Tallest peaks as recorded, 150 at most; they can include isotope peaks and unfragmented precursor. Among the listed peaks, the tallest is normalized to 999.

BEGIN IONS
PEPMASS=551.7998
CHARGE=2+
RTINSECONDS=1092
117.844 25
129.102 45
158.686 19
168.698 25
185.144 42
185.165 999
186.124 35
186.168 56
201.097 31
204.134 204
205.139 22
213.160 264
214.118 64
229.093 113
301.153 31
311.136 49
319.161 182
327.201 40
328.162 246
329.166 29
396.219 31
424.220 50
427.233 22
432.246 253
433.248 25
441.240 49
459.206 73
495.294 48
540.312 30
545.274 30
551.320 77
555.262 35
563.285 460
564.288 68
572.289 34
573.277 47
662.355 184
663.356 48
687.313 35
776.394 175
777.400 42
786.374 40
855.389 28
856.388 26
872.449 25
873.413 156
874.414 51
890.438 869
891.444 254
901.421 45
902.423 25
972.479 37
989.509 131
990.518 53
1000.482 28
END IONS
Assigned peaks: 129.10 -> y1-H2O | 185.17 -> a2 | 186.12 -> y2-H2O | 186.17 -> a2 isotope | 201.10 -> internal NN-CO | 204.13 -> y2 | 205.14 -> y2 isotope | 213.16 -> b2 | 214.12 -> internal VN | 229.09 -> internal NN | 301.15 -> y3-H2O | 319.16 -> y3 | 327.20 -> b3 | 328.16 -> internal VNN | 329.17 -> internal VNN isotope | 424.22 -> b4-NH3 | 427.23 -> internal VNNV | 432.25 -> y4 | 433.25 -> y4 isotope | 441.24 -> b4 | 540.31 -> b5 | 545.27 -> y5-H2O | 563.29 -> y5 | 564.29 -> y5 isotope | 662.36 -> y6 | 663.36 -> y6 isotope | 776.39 -> y7 | 777.40 -> y7 isotope | 873.41 -> y8-NH3 | 874.41 -> y8-NH3 isotope | 890.44 -> y8 | 891.44 -> y8 isotope | 972.48 -> y9-NH3 | 989.51 -> y9 | 990.52 -> y9 isotope
Interpretation: LVNNVMLDGK (firm, 99%)
Modified residues: none | Chemical formula: C47H83N13O15S | Theoretical neutral mass: 1101.5852 Da | Share of listed intensity explained: 88% | Backbone bonds with an ion: 8 of 9

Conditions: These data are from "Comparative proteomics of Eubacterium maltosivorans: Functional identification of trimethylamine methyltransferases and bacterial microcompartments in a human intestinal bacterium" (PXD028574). Taxonomy: Eubacterium maltosivorans. Cell pellets were sonicated, reduced (DTT), denatured (urea), alkylated (acrylamide), cleaned up by PAC on speedbeads, trypsin-digested overnight; peptides analysed by nanoLC-MS/MS on an Orbitrap Exploris 480. Conditions of this sample: material: cells; medium: basal medium with 2.5 g/L peptone and 2.5 g/L yeast extract; time: late exponential phase. Protein digestion was performed with trypsin. For these measurements the instrument was Orbitrap Exploris 480 and fragmentation was done by HCD.